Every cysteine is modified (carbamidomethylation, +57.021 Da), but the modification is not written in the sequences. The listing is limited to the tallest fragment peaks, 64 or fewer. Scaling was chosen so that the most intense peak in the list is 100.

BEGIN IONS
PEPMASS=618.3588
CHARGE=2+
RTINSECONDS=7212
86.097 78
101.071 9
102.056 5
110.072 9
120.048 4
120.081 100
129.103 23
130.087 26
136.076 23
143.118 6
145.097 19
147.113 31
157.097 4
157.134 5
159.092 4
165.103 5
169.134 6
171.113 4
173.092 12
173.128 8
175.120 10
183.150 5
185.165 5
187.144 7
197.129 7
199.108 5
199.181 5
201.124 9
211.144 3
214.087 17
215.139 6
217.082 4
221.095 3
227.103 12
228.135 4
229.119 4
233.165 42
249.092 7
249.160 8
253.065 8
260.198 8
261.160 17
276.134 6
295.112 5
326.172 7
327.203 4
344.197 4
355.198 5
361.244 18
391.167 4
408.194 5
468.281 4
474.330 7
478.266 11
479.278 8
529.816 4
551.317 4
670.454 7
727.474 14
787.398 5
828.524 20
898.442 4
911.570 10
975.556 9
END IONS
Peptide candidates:
1. LFM[Oxidation]TGPVITIK [firm, 99%]
Modified residues: oxidation on M3
Mass error: +2.8 ppm
Matched intensity: 62%
Protein: RNA helicase (C24H12.4, O17157)
Species: Caenorhabditis elegans
Neutral mass: 1234.703 Da
Ions assigned: 147.113 = y1, 260.198 = y2, 361.244 = y3, 474.330 = y4, 670.454 = y6, 727.474 = y7, 828.524 = y8, 975.556 = y9, 261.160 = b2, 408.194 = b3, 129.103 = y1-H2O, 130.087 = y1-NH3, 479.278 = y9-H2O(2+), 344.197 = b3-CH4SO, 233.165 = a2, 169.134 = PV-CO internal, 187.144 = IT-CO internal, 197.129 = PV internal, 215.139 = IT internal, 221.095 = M[Oxidation]T-CO internal, 249.092 = M[Oxidation]T internal, 295.112 = FM[Oxidation] internal, 355.198 = TGPV internal, 86.097 = immonium L/I, 120.081 = immonium F

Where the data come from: Organisms in this study: Caenorhabditis elegans and Homo sapiens. Enzymatic digestion was performed using trypsin. MS2 spectra: HCD, acquired on Q Exactive HF.